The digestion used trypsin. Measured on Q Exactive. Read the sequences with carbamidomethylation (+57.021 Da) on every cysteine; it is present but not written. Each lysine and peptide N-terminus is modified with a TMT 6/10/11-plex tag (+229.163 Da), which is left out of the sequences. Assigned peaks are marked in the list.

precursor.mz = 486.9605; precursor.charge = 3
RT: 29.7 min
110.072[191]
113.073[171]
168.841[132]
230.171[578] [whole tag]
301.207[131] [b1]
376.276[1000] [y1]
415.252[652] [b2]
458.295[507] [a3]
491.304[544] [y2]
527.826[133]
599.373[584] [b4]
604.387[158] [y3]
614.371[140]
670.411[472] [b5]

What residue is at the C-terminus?
That is lysine (K).

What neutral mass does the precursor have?
With 1.00728 as the proton mass, (m/z − 1.00728) × 3 = 1457.860 Da.

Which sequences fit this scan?
ANALAANLDK
Est. probability: 99%

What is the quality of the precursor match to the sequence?
The computed m/z is 486.9609; the error is therefore -0.8 ppm.

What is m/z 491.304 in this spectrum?
The ion y2 accounts for m/z 491.304: the last 2 residues (DK), charge 1+.

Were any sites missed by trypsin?
None were missed.

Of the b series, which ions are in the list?
b1, b2, b4 and b5.